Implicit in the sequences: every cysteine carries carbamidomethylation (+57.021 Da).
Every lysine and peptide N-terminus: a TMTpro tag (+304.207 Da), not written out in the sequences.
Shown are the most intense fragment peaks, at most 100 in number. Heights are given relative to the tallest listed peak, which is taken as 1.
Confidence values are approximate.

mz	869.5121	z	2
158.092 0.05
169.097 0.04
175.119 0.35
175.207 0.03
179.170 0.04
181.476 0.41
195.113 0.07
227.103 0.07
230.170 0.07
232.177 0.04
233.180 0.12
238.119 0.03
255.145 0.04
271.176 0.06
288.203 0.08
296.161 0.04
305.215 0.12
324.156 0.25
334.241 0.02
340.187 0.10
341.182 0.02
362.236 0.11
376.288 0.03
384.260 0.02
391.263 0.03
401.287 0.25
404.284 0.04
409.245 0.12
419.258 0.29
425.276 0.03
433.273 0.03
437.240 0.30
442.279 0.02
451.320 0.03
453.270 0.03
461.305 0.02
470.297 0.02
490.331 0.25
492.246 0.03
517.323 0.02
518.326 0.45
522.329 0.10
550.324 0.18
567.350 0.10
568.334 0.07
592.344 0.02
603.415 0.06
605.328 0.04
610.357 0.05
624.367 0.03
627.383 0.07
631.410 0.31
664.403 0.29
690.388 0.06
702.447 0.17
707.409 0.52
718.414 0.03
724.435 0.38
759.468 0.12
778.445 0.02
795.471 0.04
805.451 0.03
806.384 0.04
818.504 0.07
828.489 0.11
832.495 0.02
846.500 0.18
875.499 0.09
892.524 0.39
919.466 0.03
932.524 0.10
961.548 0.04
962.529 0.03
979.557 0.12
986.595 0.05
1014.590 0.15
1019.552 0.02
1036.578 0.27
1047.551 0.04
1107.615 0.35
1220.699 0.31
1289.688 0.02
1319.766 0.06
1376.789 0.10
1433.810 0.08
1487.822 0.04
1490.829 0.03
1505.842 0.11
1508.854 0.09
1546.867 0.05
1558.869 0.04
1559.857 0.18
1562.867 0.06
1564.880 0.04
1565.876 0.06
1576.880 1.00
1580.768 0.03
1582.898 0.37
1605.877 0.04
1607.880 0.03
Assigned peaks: y1 175.119, y2 288.203, y3 401.287, y5 627.383, y6 724.435, y7 795.471, y8 892.524, y9 979.557, y10 1036.578, y11 1107.615, y12 1220.699, y13 1319.766, y14 1376.789, b1 362.236, b2 419.258, b3 518.326, b4 631.410, b5 702.447, b6 759.468, b7 846.500, b9 1014.590, y1-17 158.092, y2-17 271.176, y3-17 384.260, y5-17 610.357, y6-17 707.409, y7-17 778.445, y8-17 875.499, y9-18 961.548, y9-17 962.529, y10-17 1019.552, b7-18 828.489, a1 334.241, a2 391.263, a3 490.331, a4 603.415, a7 818.504, a9 986.595, internal-PA 169.097, internal-PP 195.113, internal-PE 227.103, internal-PPE 324.156, internal-PEL 340.187, internal-PPEL 437.240, internal-PELI 453.270, internal-PAPPE 492.246, internal-PPELI 550.324, internal-PAPPEL 605.328, intact tag 305.215
Proposed sequence: GGVIAGSPAPPELIR
How sure: 99%
Next best: nothing close
Modifications: only the fixed ones; Precursor mass error: -0.8 ppm; Precursor neutral mass: 1737.010 Da

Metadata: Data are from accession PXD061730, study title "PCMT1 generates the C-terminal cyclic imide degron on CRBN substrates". Species listed for the study: Homo sapiens and Mus musculus. Sample conditions: run type: fraction series; material: hippocampus; tmt channels: wild type and Crbn knockout mice (4 each); fraction: 10. Digestion enzyme: trypsin. MS/MS on Orbitrap Eclipse, fragmentation by HCD.